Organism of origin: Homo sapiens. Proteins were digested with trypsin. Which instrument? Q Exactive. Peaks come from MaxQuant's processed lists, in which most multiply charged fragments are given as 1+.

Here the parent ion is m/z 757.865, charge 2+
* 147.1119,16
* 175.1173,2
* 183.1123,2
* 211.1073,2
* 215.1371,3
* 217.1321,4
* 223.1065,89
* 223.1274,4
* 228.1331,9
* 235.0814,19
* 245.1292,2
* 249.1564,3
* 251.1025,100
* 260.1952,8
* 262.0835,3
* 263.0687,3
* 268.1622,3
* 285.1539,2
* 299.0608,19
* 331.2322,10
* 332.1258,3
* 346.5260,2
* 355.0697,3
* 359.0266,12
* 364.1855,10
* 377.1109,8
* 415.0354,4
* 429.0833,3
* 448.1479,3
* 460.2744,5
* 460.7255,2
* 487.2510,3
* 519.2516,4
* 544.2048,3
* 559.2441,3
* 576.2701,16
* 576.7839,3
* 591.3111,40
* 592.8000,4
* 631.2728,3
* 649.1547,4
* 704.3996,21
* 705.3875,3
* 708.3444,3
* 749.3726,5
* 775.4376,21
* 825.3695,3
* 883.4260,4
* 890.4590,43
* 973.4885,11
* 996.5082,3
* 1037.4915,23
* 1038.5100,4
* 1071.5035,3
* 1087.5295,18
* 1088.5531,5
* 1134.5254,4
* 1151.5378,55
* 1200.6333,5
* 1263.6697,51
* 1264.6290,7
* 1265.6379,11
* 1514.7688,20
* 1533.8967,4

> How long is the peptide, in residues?
Number of residues: 13.

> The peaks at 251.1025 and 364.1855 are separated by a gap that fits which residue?
The two peaks differ by 113.0830; this matches leucine or isoleucine (L/I), residue mass 113.0841.

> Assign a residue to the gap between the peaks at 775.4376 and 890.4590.
It works out to 115.0214, which fits aspartate (D) (residue mass 115.0269).

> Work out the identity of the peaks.
147.11,y1 +K
260.20,y2 +I
331.23,y3 +A
460.27,y4 +E
591.31,y5 +M
704.40,y6 +I
775.44,y7 +A
890.46,y8 +D
1037.49,y9 +M[Oxidation]
519.25,y9++
1151.54,y10 +N
576.27,y10++
1264.63,y11 +L
251.10,b2 +SY
364.19,b3 +L
487.25,y9-CH4SO++
1134.53,y10-NH3
223.11,a2
228.13,internal LN
245.13,internal IM
262.08,internal NM[Oxidation]
263.07,internal M[Oxidation]D
332.13,internal MEA
377.11,internal NM[Oxidation]D
448.15,internal NM[Oxidation]DA

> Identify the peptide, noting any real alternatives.
SYLNM[Oxidation]DAIMEAIK
Match probability: 99%

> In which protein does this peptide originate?
Propionyl-CoA carboxylase alpha chain, mitochondrial (PCCA, P05165), residues 120 to 132.